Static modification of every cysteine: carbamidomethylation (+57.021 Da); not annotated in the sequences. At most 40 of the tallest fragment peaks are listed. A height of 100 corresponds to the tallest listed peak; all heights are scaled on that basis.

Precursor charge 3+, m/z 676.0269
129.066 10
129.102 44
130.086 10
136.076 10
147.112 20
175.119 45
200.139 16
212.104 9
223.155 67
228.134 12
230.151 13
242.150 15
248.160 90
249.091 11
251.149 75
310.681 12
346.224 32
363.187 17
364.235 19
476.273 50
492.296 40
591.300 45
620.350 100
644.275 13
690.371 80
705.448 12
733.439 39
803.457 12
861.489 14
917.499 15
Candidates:
  HILQQLQTM(ox)NIVDLDTK - 99%
Modified residues: oxidation on M9
Chemical formula: C87H148N24O29S
Error: +1.2 ppm
Matched intensity: 90%
Bonds covered: 14 of 16
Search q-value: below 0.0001
From protein: Small ribosomal subunit protein eS19x (RPS19C, Q9FNP8)
Position in protein: 103-119
Precursor neutral mass: 2025.059 Da
Annotated peaks:
147.112	y1+
248.160	y2+
363.187	y3+
476.273	y4+
591.300	y5+
690.371	y6+
803.457	y7+
917.499	y8+
251.149	b2+
364.235	b3+
492.296	b4+
620.350	b5+
310.681	b5++
733.439	b6+
861.489	b7+
129.102	y1-H2O+
130.086	y1-NH3+
230.151	y2-H2O+
346.224	b3-H2O+
223.155	a2+
200.139	internal NI-CO
228.134	internal NI
242.150	internal LQ
249.091	internal TM(ox)

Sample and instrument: The sample was taken from Arabidopsis thaliana. The sample: material: seedlings; genotype: expressing LTi6b-GFP; treatment: control bait LTi6b-GFP; time: 10 days old; extract: GFP-Trap immunoprecipitation, on-bead trypsin digest. Cleavage enzyme: trypsin. The mass spectrometer used was Q Exactive, with HCD as the fragmentation method.